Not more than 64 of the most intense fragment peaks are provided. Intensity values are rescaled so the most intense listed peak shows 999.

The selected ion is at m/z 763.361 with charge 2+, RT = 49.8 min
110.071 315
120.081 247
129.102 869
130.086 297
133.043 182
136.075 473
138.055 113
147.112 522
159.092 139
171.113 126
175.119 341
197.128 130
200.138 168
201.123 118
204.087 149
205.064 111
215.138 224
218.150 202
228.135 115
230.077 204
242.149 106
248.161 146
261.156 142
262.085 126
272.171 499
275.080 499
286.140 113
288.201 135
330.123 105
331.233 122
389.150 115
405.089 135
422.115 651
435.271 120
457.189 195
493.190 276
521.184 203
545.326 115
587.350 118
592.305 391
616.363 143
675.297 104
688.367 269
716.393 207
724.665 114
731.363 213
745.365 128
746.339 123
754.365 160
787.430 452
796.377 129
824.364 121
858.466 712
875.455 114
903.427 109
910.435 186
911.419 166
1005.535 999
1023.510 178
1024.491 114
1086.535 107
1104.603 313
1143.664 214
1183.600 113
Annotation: immonium F at 120.081, y1-H2O at 129.102, y1-NH3 at 130.086, a1 at 133.043, y1 at 147.112, y2-H2O at 200.138, y2-NH3 at 201.123, int(GM(ox)) at 205.064, y2 at 218.150, int(QL) at 242.149, int(GGM(ox)) at 262.085, b3 at 275.080, y3 at 331.233, b4 at 422.115, b5-CH4SO at 457.189, a5 at 493.190, b5 at 521.184, y5 at 587.350, y6 at 716.393, precursor-CH4SO^2 at 731.363, y7 at 787.430, y8 at 858.466, y9 at 1005.535, y10 at 1104.603
Peptide call: C(cam)GGM(ox)VFAAEQQLAK
Assignment confidence: confident
Elemental formula: C64H104N18O21S2; Calculated mass: 1524.7065 Da; Explained intensity: 53%; Bonds covered: 10 of 13; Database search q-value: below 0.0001; Precursor neutral mass: 1524.707 Da

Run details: Sampled organism(s): Nasonia vitripennis. Enzymatic digestion was performed using trypsin. Source instrument: Q Exactive HF.